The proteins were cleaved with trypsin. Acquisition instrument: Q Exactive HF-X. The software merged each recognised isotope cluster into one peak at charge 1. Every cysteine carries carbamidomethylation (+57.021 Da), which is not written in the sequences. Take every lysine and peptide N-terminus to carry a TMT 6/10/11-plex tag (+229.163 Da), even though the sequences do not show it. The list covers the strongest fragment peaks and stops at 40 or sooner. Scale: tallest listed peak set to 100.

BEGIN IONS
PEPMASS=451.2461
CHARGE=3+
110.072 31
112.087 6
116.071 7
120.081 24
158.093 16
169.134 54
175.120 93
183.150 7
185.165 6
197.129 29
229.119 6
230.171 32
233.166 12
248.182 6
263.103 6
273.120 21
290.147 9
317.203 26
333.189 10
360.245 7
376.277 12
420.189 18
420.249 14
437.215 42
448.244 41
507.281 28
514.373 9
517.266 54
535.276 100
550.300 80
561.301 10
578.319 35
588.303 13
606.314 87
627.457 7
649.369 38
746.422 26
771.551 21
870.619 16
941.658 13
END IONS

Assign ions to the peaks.
112.087: immonium R-NH3; 120.081: immonium F; 158.093: y1-NH3; 169.134: int PV-CO; 175.120: y1; 197.129: int PV; 230.171: cleaved tag; 263.103: int FD; 273.120: y2-NH3; 290.147: y2; 317.203: b1; 420.189: y3-NH3; 420.249: a2; 437.215: y3; 448.244: b2; 507.281: a3; 517.266: b3-H2O; 535.276: b3; 550.300: y4; 578.319: a4; 588.303: b4-H2O; 606.314: b4; 649.369: y5; 746.422: y6

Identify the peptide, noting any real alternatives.
SMSAPVIFDR (very strong)

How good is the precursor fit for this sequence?
The m/z should be 451.2462 in theory, so the error is -0.3 ppm.

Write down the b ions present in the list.
b1, b2, b3 and b4.